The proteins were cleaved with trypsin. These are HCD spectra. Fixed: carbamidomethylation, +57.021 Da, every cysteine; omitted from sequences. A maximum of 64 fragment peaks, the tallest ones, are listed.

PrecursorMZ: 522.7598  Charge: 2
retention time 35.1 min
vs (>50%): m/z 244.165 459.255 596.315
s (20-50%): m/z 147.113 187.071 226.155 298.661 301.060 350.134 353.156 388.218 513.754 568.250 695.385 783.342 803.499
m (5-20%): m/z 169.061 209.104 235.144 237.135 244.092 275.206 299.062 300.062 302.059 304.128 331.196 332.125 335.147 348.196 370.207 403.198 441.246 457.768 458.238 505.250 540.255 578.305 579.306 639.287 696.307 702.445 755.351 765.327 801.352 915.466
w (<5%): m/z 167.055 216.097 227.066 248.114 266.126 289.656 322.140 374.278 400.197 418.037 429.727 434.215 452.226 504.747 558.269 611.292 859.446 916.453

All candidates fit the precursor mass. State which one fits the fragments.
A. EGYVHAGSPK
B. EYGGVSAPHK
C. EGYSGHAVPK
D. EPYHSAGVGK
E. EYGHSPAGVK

Answer: A (EGYVHAGSPK). Matched b and y ion counts: 15 for A, 6 for B, 10 for C, 3 for D and 6 for E.

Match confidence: confident
Peak identities: y6 (596.32); y5 (459.26); y2 (244.17); precursor-H2O²⁺ (513.75); y6²⁺ (298.66); y7 (695.39); y4 (388.22); internal HAGS (353.16); b5-H2O (568.25); b8-H2O (783.34); b3 (350.13); y1 (147.11); y2-H2O (226.16); b2 (187.07); y4-H2O (370.21); b6-H2O (639.29); y9²⁺ (458.24); y3 (331.20); y7²⁺ (348.20); b7-H2O (696.31); b8 (801.35); internal VH (237.14); internal HA (209.10); y5-H2O (441.25); b3-H2O (332.13); b2-H2O (169.06); y9 (915.47); y6-H2O (578.31); y6-H2O²⁺ (289.66); internal HAG (266.13); internal YVH (400.20); y8²⁺ (429.73); internal AGS (216.10); a3 (322.14)